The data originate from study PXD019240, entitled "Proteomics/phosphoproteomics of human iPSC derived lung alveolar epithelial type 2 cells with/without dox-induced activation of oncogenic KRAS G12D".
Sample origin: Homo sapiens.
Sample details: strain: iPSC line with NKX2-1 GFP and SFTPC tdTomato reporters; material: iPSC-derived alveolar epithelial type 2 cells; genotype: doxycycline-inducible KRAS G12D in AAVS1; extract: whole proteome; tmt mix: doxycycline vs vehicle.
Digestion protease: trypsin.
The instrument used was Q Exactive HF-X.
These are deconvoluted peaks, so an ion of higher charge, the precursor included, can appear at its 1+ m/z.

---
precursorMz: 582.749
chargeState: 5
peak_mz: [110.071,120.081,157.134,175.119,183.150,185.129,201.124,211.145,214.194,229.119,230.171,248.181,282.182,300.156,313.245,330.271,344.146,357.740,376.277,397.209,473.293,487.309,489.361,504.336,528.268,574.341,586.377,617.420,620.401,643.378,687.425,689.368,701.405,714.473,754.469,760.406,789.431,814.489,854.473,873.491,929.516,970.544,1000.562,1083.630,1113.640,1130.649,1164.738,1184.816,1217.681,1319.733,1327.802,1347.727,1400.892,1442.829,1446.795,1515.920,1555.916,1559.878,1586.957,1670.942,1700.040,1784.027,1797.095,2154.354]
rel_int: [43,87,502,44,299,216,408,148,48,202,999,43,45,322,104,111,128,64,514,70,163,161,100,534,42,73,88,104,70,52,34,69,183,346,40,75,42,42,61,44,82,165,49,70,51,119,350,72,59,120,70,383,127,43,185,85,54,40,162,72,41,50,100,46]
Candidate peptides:
* ALDIDLDK(+229.16)PLADSEK(+229.16)LPIQK(+229.16): 99%
Formula: C123[13C]12H228N27[15N]3O39; Calculated mass: 2908.7094 Da; Bond coverage: 14 of 19; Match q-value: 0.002; Species: Homo sapiens; Observed mass: 2908.709 Da; Residues whose order the peaks leave open: A1-L2, I4-D5, L6-D7, S13-E14, K15-L16
Peak labels:
ion	m/z
y1	376.28
y2	504.34
y3	617.42
y4	714.47
y4++	357.74
y6	1184.82
y8	1400.89
y9	1515.92
y10	1586.96
y11	1700.04
y12	1797.10
y13	2154.35
b2	185.13
b3	300.16
b5	528.27
b8	1113.64
y2-NH3	487.31
a2	157.13
int PLA	282.18
int DID	344.15
int PLAD	397.21
int SEK(+229.16)	574.34
int LDK(+229.16)	586.38
int SEK(+229.16)L	687.43
int DSEK(+229.16)	689.37
int DLDK(+229.16)	701.41
whole tag	230.17